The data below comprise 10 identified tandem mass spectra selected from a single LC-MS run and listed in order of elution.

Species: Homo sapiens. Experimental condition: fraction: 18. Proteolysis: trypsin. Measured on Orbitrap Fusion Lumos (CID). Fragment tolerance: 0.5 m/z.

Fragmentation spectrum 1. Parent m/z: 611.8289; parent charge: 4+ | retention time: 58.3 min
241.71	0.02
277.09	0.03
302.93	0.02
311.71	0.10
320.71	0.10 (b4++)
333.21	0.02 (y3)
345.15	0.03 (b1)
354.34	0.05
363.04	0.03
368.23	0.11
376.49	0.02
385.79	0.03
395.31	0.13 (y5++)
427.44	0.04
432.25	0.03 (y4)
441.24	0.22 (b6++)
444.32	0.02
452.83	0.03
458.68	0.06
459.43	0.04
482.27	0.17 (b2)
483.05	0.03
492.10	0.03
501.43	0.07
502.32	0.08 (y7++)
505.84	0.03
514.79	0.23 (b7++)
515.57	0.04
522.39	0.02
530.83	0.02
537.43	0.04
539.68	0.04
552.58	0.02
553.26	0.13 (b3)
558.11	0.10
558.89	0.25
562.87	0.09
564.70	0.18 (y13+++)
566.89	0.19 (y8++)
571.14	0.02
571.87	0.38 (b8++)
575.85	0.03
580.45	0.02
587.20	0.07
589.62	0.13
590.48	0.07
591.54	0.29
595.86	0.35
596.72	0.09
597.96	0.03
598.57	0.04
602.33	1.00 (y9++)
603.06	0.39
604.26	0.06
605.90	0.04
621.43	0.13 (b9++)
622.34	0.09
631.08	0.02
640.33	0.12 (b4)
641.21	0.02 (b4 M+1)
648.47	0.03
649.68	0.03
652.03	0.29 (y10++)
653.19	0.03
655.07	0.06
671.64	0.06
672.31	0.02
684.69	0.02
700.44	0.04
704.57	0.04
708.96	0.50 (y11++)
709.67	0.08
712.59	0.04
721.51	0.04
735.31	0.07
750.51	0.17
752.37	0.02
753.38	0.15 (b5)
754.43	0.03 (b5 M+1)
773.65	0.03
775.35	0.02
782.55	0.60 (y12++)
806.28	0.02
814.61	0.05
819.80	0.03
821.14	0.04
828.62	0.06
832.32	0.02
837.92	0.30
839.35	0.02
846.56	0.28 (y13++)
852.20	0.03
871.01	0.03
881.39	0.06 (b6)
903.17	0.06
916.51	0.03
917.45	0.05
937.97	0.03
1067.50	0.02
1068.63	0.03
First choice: [+229.1629]-DHASIQM[+15.9949]NVAEVDK[+229.1629]VTGR
Confidence in the match: secure, 99%
Formula: C97[13C]8H176N28[15N]2O34S; Bond coverage: 14 of 17

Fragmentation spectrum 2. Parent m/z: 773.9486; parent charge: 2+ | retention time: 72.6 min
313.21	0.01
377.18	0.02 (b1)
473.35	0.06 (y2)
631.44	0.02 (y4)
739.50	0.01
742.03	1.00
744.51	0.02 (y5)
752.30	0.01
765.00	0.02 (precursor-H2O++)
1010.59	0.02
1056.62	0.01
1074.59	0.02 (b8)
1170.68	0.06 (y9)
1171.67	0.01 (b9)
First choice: [+229.1629]-M[+15.9949]PSLEISAPK[+229.1629]
Confidence in the match: probable, 90%
Formula: C63[13C]8H121N13[15N]2O20S; Bond coverage: 5 of 9

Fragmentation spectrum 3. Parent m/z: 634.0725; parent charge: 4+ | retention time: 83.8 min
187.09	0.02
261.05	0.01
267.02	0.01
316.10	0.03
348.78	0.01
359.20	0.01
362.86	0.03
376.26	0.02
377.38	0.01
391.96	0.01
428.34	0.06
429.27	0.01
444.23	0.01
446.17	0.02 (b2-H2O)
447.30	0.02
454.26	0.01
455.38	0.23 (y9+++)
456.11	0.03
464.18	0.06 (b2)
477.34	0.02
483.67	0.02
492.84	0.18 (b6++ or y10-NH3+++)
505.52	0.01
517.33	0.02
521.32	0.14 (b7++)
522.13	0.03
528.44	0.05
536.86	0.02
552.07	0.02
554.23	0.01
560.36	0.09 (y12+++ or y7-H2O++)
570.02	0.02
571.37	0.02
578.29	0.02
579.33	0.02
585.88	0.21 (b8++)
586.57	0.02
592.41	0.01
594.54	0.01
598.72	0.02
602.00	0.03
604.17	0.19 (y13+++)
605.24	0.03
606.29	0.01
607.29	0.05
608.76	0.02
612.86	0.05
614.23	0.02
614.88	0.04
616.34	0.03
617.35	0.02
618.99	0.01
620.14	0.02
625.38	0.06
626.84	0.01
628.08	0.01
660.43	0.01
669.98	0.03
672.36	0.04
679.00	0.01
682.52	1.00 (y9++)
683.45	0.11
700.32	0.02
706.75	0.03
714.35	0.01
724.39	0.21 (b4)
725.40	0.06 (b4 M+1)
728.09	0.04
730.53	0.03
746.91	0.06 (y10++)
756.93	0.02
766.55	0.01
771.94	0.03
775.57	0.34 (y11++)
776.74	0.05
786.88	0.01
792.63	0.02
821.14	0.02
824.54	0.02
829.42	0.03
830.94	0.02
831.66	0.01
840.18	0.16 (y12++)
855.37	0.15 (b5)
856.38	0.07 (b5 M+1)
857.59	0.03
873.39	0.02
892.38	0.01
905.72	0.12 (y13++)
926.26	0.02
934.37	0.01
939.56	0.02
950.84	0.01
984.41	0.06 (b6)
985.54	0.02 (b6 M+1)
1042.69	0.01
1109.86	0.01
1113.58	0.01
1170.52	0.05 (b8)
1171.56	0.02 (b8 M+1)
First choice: [+229.1629]-AYPYMEGEPEDDVYLK[+229.1629]R
Confidence in the match: secure, 99%
Formula: C109[13C]8H175N23[15N]2O35S; Bond coverage: 6 of 16

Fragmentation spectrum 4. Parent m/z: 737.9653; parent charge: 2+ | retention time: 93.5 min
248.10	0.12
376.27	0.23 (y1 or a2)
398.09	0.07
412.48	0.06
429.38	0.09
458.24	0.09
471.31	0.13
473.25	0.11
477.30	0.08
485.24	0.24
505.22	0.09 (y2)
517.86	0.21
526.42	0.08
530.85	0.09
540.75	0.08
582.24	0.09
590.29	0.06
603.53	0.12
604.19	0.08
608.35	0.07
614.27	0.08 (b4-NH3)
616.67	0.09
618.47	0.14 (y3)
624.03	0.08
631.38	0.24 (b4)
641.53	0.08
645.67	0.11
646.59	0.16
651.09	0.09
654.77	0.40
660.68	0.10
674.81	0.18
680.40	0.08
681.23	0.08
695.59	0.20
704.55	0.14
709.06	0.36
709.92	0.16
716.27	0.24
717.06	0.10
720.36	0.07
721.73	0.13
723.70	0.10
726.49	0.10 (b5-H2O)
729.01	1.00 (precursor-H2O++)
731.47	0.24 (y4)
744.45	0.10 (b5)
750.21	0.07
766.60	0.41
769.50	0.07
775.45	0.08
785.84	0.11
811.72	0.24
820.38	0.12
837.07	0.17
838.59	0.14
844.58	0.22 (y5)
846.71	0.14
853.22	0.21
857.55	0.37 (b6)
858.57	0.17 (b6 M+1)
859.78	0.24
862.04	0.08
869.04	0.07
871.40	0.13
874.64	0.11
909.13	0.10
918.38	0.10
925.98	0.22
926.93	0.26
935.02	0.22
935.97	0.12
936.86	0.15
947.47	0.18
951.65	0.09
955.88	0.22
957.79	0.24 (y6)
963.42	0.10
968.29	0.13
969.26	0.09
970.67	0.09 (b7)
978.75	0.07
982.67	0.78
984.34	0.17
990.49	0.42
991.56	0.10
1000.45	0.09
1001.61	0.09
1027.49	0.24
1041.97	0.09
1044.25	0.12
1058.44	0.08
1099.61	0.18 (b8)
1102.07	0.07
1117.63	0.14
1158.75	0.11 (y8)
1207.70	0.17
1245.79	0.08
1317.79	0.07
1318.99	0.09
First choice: [+229.1629]-SSNILLLEK[+229.1629]
Confidence in the match: secure, 99%
Formula: C61[13C]8H121N13[15N]2O19; Bond coverage: 7 of 8

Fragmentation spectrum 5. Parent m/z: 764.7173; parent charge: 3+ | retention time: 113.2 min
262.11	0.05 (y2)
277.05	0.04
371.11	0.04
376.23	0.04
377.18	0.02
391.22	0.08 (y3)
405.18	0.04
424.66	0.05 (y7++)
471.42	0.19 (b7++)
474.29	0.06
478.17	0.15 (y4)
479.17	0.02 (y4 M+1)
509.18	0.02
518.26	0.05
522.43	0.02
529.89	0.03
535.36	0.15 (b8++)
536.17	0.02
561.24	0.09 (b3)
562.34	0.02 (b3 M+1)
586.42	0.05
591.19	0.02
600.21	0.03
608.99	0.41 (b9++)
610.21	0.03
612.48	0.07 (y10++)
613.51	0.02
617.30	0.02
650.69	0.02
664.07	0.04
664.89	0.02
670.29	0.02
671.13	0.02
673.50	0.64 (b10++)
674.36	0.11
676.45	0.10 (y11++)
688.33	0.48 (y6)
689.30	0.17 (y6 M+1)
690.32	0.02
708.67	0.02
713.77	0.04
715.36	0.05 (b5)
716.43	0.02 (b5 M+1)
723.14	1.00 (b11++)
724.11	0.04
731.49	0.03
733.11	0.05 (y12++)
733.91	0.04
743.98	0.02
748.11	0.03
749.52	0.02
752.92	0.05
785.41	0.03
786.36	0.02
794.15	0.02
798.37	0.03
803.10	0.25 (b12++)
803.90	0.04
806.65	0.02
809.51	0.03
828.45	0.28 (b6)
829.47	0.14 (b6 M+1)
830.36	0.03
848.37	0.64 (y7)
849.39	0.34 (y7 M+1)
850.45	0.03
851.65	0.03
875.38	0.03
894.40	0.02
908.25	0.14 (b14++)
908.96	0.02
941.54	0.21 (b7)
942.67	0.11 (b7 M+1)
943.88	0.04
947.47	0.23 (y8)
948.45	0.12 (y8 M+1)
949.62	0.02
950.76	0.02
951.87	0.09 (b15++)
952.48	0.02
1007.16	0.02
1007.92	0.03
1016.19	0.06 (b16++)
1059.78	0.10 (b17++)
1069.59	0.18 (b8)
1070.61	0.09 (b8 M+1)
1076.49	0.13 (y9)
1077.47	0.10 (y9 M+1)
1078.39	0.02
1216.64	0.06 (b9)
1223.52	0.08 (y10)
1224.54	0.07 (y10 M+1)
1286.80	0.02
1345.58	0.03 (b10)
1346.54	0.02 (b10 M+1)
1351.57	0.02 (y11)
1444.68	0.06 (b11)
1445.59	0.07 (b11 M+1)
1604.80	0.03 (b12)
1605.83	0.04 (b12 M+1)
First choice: [+229.1629]-EDSPGLLQFEVC[+57.0215]PLSESR
Confidence in the match: secure, 99%
Formula: C96[13C]4H159N24[15N]O34S; Bond coverage: 13 of 17

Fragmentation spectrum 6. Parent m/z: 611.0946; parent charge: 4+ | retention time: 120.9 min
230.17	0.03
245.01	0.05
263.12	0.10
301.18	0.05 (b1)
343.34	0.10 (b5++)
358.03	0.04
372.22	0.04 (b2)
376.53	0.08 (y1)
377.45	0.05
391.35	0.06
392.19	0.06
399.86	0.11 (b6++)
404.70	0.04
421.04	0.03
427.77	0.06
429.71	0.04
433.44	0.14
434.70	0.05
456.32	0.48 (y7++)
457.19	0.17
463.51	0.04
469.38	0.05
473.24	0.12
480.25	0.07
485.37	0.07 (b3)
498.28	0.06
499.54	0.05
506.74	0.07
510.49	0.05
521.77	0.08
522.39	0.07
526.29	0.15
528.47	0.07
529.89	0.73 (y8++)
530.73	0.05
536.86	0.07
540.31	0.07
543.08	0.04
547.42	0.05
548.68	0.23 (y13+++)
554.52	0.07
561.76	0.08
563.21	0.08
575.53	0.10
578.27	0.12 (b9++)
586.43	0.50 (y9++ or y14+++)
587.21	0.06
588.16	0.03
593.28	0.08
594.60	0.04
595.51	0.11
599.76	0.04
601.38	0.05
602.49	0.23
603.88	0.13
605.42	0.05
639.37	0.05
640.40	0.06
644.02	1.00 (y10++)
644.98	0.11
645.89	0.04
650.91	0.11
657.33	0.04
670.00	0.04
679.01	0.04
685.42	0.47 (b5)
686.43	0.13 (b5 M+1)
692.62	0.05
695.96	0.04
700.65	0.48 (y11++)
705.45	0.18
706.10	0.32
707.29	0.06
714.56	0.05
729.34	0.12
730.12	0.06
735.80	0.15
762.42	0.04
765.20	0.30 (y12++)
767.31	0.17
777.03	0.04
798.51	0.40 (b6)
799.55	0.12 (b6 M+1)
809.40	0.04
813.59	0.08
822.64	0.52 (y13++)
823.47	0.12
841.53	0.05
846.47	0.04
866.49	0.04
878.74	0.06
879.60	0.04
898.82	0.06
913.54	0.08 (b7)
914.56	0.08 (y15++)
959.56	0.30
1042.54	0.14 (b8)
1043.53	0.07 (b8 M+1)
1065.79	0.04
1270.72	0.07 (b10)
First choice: [+229.1629]-AALEAIDELDLFGAHGGRK[+229.1629]
Confidence in the match: secure, 99%
Formula: C103[13C]8H179N27[15N]2O32; Bond coverage: 13 of 18

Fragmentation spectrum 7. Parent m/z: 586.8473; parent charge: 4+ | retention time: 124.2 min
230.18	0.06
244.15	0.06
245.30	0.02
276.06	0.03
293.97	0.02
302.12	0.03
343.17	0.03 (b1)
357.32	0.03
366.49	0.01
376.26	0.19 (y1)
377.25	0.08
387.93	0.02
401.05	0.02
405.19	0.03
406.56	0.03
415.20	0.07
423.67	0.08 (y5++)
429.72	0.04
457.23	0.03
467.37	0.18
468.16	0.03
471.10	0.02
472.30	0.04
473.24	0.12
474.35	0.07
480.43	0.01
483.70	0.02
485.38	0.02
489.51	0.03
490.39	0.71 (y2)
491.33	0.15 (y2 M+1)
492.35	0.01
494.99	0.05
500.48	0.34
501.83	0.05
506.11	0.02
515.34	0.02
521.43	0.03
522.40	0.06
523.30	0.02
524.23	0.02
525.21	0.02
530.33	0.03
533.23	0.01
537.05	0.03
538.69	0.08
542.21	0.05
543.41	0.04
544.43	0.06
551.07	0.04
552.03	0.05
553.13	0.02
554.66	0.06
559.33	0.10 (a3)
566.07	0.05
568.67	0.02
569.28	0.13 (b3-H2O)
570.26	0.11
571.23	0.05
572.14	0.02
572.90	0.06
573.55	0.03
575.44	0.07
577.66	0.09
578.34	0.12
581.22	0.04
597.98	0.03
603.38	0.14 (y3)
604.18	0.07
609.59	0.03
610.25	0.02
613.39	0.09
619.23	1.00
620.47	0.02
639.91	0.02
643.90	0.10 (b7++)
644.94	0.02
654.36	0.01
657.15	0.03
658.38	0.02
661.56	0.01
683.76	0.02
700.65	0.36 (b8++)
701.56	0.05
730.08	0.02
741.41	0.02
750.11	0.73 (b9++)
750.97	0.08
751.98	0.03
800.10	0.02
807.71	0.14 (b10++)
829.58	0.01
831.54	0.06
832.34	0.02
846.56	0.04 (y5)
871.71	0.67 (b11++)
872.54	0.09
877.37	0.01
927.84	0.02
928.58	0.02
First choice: [+229.1629]-LEDK[+229.1629]VENLVDQLNK[+229.1629]
Confidence in the match: secure, 99%
Formula: C95[13C]12H181N22[15N]3O32; Bond coverage: 8 of 13

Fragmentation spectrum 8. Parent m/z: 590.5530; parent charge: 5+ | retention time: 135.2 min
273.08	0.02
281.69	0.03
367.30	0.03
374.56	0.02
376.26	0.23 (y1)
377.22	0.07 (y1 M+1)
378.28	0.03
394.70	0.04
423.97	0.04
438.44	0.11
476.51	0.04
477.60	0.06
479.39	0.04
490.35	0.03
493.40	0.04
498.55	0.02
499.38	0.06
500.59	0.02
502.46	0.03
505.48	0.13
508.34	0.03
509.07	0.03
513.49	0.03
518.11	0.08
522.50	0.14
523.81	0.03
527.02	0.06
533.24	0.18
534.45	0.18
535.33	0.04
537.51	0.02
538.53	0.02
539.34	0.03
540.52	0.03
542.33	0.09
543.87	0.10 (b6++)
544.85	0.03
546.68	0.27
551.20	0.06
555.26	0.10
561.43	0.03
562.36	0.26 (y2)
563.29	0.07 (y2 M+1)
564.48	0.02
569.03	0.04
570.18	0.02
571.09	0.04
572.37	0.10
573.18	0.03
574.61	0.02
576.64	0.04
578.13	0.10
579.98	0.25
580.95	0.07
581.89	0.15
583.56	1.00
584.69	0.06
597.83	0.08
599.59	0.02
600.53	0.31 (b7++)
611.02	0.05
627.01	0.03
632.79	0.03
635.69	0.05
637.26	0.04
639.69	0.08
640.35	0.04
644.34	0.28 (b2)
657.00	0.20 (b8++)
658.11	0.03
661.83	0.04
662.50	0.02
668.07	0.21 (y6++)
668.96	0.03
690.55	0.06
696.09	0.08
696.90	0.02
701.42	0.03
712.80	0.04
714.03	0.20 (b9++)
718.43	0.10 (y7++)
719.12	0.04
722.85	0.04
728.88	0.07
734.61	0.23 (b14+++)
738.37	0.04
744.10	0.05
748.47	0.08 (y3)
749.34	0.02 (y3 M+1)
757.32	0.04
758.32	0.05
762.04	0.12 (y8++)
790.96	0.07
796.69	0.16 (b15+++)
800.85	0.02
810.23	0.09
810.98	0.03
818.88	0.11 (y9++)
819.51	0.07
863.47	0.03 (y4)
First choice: [+229.1629]-K[+229.1629]GDILTLLNSTNK[+229.1629]DWWK[+229.1629]
Confidence in the match: secure, 99%
Formula: C125[13C]16H226N28[15N]4O35; Bond coverage: 11 of 16

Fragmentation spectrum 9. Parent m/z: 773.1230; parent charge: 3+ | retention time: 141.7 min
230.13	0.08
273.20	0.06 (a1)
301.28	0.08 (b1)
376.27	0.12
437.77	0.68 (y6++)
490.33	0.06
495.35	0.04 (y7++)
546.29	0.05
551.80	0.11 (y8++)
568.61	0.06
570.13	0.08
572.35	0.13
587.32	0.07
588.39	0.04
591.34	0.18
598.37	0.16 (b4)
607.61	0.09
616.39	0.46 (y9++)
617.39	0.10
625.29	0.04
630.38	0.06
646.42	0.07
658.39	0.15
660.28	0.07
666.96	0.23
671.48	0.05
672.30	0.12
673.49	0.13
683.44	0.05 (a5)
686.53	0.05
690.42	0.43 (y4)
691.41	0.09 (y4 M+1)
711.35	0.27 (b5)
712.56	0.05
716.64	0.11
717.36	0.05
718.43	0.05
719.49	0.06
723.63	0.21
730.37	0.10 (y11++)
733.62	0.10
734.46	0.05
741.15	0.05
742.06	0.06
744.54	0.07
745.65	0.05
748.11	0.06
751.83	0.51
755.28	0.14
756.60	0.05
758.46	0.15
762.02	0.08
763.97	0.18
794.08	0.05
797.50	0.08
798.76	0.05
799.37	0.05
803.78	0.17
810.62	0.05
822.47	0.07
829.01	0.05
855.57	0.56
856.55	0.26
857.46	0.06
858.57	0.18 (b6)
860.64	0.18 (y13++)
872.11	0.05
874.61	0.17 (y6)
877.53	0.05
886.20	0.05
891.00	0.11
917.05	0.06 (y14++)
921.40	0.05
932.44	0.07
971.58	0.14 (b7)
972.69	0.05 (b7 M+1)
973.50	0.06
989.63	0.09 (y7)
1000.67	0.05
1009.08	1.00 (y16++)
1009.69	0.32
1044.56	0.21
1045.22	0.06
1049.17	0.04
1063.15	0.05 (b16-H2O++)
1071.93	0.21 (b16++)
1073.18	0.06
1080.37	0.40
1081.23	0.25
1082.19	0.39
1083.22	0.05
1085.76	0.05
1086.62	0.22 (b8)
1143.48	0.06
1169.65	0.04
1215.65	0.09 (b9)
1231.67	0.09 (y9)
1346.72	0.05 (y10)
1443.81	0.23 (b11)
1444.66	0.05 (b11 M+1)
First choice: [+229.1629]-APSIIFIDELDAIGTK[+229.1629]R
Confidence in the match: secure, 99%
Formula: C100[13C]8H179N23[15N]2O30; Bond coverage: 12 of 16

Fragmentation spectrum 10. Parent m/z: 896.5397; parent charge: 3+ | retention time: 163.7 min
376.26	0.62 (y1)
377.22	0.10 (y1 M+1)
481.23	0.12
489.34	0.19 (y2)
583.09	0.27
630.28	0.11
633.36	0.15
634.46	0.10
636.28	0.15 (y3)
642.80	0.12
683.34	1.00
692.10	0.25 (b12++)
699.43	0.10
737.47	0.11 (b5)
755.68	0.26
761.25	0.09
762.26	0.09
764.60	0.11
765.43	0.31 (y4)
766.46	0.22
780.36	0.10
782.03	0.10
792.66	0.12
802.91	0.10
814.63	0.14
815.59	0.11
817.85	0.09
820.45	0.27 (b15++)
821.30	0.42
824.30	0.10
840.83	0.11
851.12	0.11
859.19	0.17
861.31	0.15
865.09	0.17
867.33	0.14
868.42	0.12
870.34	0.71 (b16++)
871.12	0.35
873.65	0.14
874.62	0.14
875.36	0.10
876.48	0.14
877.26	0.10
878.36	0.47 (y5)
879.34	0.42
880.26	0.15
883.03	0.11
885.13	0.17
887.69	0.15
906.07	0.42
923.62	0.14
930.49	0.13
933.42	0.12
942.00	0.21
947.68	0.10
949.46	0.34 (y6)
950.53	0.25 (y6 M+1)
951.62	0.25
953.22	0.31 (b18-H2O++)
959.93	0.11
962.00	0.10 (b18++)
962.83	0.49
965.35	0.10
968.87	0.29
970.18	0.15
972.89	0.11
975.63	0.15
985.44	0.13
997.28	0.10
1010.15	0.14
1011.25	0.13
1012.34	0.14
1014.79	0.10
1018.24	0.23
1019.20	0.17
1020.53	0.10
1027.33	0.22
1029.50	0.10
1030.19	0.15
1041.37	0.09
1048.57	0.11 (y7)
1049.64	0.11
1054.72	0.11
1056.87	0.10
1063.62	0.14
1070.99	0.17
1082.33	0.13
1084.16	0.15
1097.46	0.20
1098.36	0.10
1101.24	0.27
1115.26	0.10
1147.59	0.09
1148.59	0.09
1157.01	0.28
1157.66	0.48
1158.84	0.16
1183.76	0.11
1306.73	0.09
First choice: [+229.1629]-IIPAIATTTATVSGLVALEM[+15.9949]IK[+229.1629]
Confidence in the match: probable, 90%
Formula: C116[13C]8H217N25[15N]2O35S; Bond coverage: 9 of 21